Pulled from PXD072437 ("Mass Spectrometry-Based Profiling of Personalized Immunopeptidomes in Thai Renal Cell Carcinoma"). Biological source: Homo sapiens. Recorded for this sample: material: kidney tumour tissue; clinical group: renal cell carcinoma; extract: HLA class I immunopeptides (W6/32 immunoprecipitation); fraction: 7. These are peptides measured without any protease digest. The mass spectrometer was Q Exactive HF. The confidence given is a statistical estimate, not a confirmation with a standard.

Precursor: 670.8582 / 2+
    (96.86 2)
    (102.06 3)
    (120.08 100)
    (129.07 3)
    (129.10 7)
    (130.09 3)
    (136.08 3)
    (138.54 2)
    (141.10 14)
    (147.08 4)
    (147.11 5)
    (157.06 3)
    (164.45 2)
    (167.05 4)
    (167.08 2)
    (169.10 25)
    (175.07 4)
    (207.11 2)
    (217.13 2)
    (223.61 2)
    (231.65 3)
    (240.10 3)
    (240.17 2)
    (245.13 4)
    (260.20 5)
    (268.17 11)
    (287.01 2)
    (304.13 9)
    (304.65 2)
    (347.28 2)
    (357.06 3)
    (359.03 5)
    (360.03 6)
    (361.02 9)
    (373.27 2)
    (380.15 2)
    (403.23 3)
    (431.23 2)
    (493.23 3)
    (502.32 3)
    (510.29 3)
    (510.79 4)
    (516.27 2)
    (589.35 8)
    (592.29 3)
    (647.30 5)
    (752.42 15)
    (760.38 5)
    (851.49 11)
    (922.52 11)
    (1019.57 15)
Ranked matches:
1. SSFPAVYSELLK (confidence 99%)
Mods: none; Formula: C63H97N13O19; Calculated mass: 1339.7024 Da; Matched intensity: 80%; Bonds covered: 10 of 11; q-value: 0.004; Protein's organism: Homo sapiens; Measured neutral mass: 1339.702 Da
Labelled peaks: 147.11 -> y1, 260.20 -> y2, 373.27 -> y3, 502.32 -> y4, 589.35 -> y5, 752.42 -> y6, 851.49 -> y7, 922.52 -> y8, 1019.57 -> y9, 510.29 -> y9++, 175.07 -> b2, 129.10 -> y1-H2O, 130.09 -> y1-NH3, 157.06 -> b2-H2O, 304.13 -> b3-H2O, 147.08 -> a2, 141.10 -> int(PA-CO), 169.10 -> int(PA), 217.13 -> int(FP-CO), 245.13 -> int(FP), 268.17 -> int(PAV), 380.15 -> int(YSE), 431.23 -> int(PAVY), 647.30 -> int(PAVYSE), 102.06 -> Imm-E, 120.08 -> Imm-F, 136.08 -> Imm-Y, 510.79 -> y9++ iso1